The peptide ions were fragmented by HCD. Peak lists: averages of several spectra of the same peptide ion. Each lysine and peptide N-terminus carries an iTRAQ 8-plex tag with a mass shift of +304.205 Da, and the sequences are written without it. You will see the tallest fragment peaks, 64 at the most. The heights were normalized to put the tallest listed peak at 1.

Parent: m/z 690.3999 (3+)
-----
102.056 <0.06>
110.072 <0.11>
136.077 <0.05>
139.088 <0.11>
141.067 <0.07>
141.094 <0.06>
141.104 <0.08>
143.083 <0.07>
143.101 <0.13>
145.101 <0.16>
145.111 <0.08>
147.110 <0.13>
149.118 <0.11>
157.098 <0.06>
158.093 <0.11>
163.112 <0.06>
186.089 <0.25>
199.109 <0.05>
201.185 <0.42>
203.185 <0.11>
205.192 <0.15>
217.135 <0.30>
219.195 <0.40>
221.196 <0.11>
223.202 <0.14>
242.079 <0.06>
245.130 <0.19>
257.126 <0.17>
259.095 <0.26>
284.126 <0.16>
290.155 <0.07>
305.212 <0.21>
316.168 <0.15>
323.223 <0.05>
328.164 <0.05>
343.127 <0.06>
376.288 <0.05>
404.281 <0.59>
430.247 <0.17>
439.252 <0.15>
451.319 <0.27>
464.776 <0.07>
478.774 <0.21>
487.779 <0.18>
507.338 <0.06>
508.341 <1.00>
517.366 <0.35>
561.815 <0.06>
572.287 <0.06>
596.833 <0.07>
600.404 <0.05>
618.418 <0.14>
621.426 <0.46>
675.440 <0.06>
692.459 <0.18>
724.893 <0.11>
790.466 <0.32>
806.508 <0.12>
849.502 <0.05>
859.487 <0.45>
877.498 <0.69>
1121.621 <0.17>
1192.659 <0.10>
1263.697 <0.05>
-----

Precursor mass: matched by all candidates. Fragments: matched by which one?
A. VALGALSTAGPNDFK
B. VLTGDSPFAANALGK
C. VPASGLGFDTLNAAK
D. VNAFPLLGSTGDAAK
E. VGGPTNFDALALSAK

B = VLTGDSPFAANALGK.

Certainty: 0.99
Assignments:
143.083	int AA
158.093	int AN-CO
186.089	int AN
217.135	int PF-CO
245.130	int PF
257.126	int AAN
290.155	int FAA
305.212	intact tag
316.168	int PFA
328.164	int AANA
376.288	a1+
404.281	b1+
451.319	y1+
508.341	y2+
517.366	b2+
572.287	int PFAANA
600.404	b3-H2O+
618.418	b3+
621.426	y3+
675.440	b4+
692.459	y4+
790.466	b5+
806.508	y5+
849.502	a6+
859.487	b6-H2O+
877.498	b6+
1121.621	b8+
1192.659	b9+
1263.697	b10+